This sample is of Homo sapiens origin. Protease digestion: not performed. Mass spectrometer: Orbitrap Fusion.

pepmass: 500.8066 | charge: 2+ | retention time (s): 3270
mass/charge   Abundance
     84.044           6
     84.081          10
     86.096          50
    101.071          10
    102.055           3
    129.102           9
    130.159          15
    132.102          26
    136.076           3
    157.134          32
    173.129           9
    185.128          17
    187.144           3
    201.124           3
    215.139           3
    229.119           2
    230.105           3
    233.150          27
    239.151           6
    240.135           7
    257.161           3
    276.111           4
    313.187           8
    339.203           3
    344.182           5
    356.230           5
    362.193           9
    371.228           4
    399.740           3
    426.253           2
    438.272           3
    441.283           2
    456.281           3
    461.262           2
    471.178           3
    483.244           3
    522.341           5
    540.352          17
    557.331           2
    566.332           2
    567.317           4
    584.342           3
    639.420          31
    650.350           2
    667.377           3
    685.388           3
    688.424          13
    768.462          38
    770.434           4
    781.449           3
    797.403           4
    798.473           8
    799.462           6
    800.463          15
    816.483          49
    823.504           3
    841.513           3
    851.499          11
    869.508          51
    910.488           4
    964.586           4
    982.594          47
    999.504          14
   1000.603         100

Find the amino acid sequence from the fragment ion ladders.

Precursor: m/z 500.8066; charge: 2+; neutral mass: 999.599 Da.

Series: y; read from: C-terminus; start: water plus a proton (19.018):
y1 132.102: +113.084 = L/I
y2 233.150: +101.048 = T
y3 362.193: +129.043 = E
y4 461.262: +99.069 = V
y6 688.424: +227.162 = possibly K + V
y7 816.483: +128.059 = Q
Last y ion to MH+: 184.12 = possibly A + L/I

The b-ion series, read from the N-terminus, with a start of 1.007 (one proton):
b2 185.128: +184.121 = possibly A + L/I
b3 313.187: +128.059 = Q
b4 441.283: +128.096 = K
b5 540.352: +99.069 = V
b6 639.420: +99.068 = V
b7 768.462: +129.042 = E
b8 869.508: +101.046 = T
Remainder from the last b ion to MH+ minus water: 113.09 = L/I

So far the sequence reads (184.121 Da)QKVVETL, with masses in place of the unread parts. L is written for L/I.

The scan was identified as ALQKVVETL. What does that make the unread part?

AL accounts for the 184.121 gap (calc. 184.121).
The whole peptide comes to 999.596 Da, against 999.599 measured.

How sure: 99%
Identified fragments:
y1 +L 132.102
y2 +T 233.150
y3 +E 362.193
y4 +V 461.262
y6 +KV 688.424
y7 +Q 816.483
b2 +AL 185.128
b3 +Q 313.187
b4 +K 441.283
b5 +V 540.352
b6 +V 639.420
b7 +E 768.462
b8 +T 869.508
y2-H2O 215.139
y3-H2O 344.182
y7-H2O 798.473
y7-NH3 799.462
y7-H2O++ 399.740
y8-H2O++ 456.281
b5-H2O 522.341
b8-H2O 851.499
b8-H2O++ 426.253
a2 157.134
a8 841.513
precursor 1000.603
int(VE-CO) 201.124
int(VE) 229.119
int(QK) 257.161
int(QKV) 356.230
E-H2O immonium 84.044
K-NH3 immonium 84.081
L/I immonium 86.096
Q immonium 101.071
E immonium 102.055